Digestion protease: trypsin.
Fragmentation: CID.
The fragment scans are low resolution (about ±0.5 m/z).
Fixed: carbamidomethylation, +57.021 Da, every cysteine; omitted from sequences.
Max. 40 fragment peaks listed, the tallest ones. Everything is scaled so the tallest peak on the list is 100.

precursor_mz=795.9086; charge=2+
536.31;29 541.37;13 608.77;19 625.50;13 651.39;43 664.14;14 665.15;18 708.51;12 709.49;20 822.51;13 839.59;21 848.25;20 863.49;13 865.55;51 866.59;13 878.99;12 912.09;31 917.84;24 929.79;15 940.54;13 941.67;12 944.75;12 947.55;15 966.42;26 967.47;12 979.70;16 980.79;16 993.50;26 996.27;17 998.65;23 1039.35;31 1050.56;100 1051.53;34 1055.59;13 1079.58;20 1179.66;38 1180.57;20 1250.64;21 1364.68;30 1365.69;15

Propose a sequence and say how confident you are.
1) IINAEGQLTDELM[+15.9949]K (confidence 99%)

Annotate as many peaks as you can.
- y4, 536.31
- b5, 541.37
- y5, 651.39
- b7-NH3, 709.49
- b8-NH3, 822.51
- b8, 839.59
- y7, 865.55
- y7 M+1, 866.59
- b9, 940.54
- y8, 993.50
- y9, 1050.56
- y9 M+1, 1051.53
- b10, 1055.59
- y10, 1179.66
- y10 M+1, 1180.57
- y11, 1250.64
- y12, 1364.68
- y12 M+1, 1365.69

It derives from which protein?
Putative flavoprotein (Bd1997, Q6MLL1, Bdellovibrio bacteriovorus), residues 146 to 159.